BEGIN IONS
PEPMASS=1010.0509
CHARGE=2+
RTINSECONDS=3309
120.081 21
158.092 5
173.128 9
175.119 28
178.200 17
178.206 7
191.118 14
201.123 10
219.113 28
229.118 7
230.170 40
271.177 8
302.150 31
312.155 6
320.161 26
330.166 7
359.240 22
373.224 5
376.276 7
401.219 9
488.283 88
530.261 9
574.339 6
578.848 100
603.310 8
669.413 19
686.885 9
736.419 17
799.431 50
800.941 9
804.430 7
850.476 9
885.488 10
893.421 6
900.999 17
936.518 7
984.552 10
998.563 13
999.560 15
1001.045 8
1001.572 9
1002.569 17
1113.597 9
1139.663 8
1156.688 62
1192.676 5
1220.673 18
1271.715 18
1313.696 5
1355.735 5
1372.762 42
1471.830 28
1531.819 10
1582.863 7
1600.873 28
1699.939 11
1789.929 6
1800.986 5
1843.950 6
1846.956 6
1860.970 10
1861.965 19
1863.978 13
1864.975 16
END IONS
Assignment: FATVEVTDK(tmt)PVDEALR - secure
Mods: a TMT 6/10/11-plex tag on K9; Elemental formula: C87[13C]4H148N21[15N]O29; Calculated mass: 2018.0887 Da; Precursor mass error: -0.7 ppm; Intensity explained: 80%; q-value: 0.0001; Protein match: Heme-binding protein 1 (Hebp1, Q9R257); Protein positions: 41-56; Residues the ladder does not order: P10-V11, A14-L15
What each peak is: immonium F at 120.081; y1-NH3 at 158.092; int TV-CO at 173.128; y1 at 175.119; a2 at 191.118; int TV at 201.123; b2 at 219.113; int VE at 229.118; whole tag at 230.170; y2-NH3 at 271.177; b3-H2O at 302.150; int PVD at 312.155; b3 at 320.161; int TVE at 330.166; y3 at 359.240; b4-H2O at 401.219; y4 at 488.283; b5-H2O at 530.261; int TDK(tmt) at 574.339; y8 2+ at 578.848; y5 at 603.310; int DK(tmt)PV at 669.413; y10 2+ at 686.885; y11 2+ at 736.419; y7 at 799.431; y12 2+ at 800.941; y13 2+ at 850.476; y14 2+ at 900.999; y15 2+ at 936.518; prec-H2O 2+ at 1001.045; y8-NH3 at 1139.663; y8 at 1156.688; a9 at 1192.676; b9 at 1220.673; y9 at 1271.715; y10-NH3 at 1355.735; y10 at 1372.762; y11 at 1471.830; b12 at 1531.819; y12-H2O at 1582.863; y12 at 1600.873; y13 at 1699.939; y14 at 1800.986

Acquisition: The sample is from Mus musculus. The sample: run type: fraction series; material: liver; genotype: Hlcs floxed; time: 24 h fasted; tmt mix: eGFP-injected control and iCre-injected Hlcs liver knockout; fraction: 19. The sample was digested using trypsin. Acquisition: HCD on Orbitrap Fusion Lumos.